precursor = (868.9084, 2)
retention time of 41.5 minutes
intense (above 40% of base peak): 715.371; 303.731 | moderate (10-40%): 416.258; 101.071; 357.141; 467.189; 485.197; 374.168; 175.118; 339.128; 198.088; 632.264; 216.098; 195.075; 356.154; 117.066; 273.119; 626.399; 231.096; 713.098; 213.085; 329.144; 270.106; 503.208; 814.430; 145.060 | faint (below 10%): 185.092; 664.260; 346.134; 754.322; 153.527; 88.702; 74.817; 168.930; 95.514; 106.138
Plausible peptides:
#1 ETGSQFASDVPSDQLR, 90%
Modified residues: none
Formula: C72H113N21O29
Precursor mass error: +0.5 ppm
Matched intensity: 64%
Bonds covered: 6 of 15
Protein: LytR-Cps2A-Psr (LCP) family (Peptidoglyca n teichoic acid transferase) (Cps2a) (FTRO_0041500, A0A3F3H9F5)
Residues whose order the peaks leave open: E1-T2, G3-Q5, F6-D9, P11-D13, Q14-L15
Assignments: 101.071 immonium Q, 117.066 int. GS-CO, 145.060 int. GS, 175.118 y1, 185.092 int. PS, 198.088 int. SQ-H2O, 213.085 b2-H2O, 216.098 int. SQ, 231.096 b2, 270.106 b3-H2O, 273.119 int. GSQ, 357.141 b4-H2O, 374.168 int. TGSQ, 416.258 y3, 485.197 b5-H2O, 503.208 b5, 632.264 b6-H2O, 715.371 y6, 814.430 y7

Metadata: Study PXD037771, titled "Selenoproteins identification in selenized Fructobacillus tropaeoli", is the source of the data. The sample under study is from Fructobacillus tropaeoli. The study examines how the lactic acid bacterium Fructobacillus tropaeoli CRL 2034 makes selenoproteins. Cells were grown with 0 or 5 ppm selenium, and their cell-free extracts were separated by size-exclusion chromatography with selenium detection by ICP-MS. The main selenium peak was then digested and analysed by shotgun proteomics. Sample conditions: strain: CRL 2034; material: cell-free extract; medium: MRSf; time: 24 h growth; extract: size-exclusion chromatography selenium peak fraction, trypsin digest. Peptides were produced with trypsin as the protease. The peptide ions were fragmented by HCD; the mass spectrometer was Q Exactive HF.